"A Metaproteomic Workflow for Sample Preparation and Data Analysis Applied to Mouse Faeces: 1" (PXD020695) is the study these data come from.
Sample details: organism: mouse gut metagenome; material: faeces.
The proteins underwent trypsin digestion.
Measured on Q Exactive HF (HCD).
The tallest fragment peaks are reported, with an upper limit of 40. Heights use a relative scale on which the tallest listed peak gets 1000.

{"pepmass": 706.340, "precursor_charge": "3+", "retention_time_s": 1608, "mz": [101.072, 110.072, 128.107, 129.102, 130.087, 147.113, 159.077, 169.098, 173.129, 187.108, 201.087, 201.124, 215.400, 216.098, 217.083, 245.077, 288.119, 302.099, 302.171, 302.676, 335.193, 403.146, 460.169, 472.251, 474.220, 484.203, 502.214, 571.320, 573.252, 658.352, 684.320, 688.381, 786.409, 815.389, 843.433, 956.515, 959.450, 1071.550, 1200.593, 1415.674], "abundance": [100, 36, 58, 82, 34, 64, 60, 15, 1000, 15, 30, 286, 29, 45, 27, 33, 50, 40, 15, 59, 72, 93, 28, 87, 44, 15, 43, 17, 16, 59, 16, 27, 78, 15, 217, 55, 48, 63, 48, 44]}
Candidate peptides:
1. TVTGEDVSQEN(deam)LGGASVHSTK	near certain
Modifications: deamidation on N11 | Formula: C86H141N25O37 | Monoisotopic mass: 2115.9920 Da | Share of listed intensity explained: 88% | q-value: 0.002
Peak labels:
ion	m/z
Imm-Q	101.072
Imm-H	110.072
y1-H2O	129.102
y1-NH3	130.087
y1	147.113
int TG	159.077
int VS-H2O	169.098
a2	173.129
int VS	187.108
b2	201.124
int SQ	216.098
int ED-CO	217.083
int ED	245.077
int TGE	288.119
int GED	302.099
b3	302.171
y3	335.193
int TGED	403.146
int SQEN(deam)	460.169
y4	472.251
y5	571.320
y6	658.352
b7-H2O	684.320
y8	786.409
y16++	815.389
y9	843.433
y10	956.515
y11	1071.550
y12	1200.593
y14	1415.674